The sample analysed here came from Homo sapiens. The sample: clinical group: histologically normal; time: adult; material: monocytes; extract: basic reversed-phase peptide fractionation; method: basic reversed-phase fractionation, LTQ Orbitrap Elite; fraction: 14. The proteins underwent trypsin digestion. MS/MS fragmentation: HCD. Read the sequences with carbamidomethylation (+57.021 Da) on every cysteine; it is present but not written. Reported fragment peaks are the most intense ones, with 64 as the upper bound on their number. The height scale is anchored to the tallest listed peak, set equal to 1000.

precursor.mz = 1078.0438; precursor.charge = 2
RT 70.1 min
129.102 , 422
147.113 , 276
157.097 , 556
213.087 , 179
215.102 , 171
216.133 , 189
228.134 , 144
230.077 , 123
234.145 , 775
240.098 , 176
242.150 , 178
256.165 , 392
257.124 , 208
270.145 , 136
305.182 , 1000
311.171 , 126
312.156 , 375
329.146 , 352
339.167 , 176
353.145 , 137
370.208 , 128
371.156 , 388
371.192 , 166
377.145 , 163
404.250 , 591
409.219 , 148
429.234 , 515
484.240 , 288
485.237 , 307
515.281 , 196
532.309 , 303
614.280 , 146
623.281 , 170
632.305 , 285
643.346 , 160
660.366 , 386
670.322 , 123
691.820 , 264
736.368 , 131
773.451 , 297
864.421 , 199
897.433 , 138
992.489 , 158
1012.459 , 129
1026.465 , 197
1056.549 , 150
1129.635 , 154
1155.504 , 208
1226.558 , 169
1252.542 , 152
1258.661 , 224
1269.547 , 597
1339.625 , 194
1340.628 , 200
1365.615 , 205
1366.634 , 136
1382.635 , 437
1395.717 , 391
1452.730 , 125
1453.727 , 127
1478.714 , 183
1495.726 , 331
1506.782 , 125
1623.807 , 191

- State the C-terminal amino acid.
  K, lysine.

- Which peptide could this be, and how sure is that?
  (+43.01)-LVDNFQHEENLLQQVASK (very high)

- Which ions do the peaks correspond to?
  y3 at 305.182; y2 at 234.145; b10 at 1269.547; y4 at 404.250; b1 at 157.097; b11 at 1382.635; a1 at 129.102; b2 at 256.165; y12 at 1395.717; y6 at 660.366; int(VDN) at 329.146; b12 at 1495.726; b4 at 485.237; y5 at 532.309; y7 at 773.451; b5 at 632.305; y1 at 147.113; b11²⁺ at 691.820; y11 at 1258.661; b9 at 1155.504; int(QQ) at 257.124; b11-NH3 at 1365.615; b8 at 1026.465; y5-NH3 at 515.281; y2-H2O at 216.133; int(LQ) at 242.150; int(VD) at 215.102; b3 at 371.192; int(DNF) at 377.145; y6-NH3 at 643.346; int(NL) at 228.134; int(LQQ) at 370.208; int(DN) at 230.077

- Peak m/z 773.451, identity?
  The ion y7 gives the peak at m/z 773.451; it corresponds to the last 7 residues (LQQVASK), charge 1+.

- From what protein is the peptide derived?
  E3 ubiquitin-protein ligase TRIP12 (TRIP12, Q14669), residues 629 to 646.

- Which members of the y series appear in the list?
  y1, y2, y3, y4, y5, y6, y7, y11 and y12.

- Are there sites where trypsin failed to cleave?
  There are none.